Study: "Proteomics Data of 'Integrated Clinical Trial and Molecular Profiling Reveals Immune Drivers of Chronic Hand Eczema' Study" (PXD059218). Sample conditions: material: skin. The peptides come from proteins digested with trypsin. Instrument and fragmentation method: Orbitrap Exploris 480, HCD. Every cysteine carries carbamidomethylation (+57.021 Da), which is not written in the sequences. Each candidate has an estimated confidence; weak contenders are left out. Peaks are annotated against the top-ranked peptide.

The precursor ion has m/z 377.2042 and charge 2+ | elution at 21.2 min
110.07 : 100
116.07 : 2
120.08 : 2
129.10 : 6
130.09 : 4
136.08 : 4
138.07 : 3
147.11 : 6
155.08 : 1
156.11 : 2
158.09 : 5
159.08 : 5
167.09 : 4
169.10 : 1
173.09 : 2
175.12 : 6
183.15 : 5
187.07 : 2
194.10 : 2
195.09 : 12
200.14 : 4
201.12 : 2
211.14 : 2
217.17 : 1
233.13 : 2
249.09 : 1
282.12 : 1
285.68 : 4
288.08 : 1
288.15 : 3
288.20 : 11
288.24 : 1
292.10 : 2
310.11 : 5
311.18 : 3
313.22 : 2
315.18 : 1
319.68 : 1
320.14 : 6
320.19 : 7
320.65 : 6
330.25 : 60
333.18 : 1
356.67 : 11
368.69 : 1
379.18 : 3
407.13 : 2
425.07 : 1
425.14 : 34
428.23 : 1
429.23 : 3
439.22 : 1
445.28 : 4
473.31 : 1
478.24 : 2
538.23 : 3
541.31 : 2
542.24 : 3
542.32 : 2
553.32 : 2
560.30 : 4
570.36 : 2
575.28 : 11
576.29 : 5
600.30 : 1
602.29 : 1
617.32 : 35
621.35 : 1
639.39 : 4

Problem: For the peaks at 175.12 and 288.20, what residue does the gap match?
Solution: That is a gap of 113.08, so it matches leucine or isoleucine (L/I) (residue mass 113.08).

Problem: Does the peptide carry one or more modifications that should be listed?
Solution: No modification to report.

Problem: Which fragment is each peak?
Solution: 175.12 y1+, 288.20 y2+, 195.09 b2+, 282.12 b3+, 379.18 b4+, 158.09 y1-NH3+, 541.31 y5-H2O+, 167.09 a2+, 368.69 parent-NH3++, 110.07 imm. H

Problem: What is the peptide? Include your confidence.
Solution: HGSPSLR
Est. probability: 95%
Alternative assignments: nothing close

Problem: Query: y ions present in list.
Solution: y1 and y2.

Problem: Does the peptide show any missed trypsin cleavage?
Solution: No, none.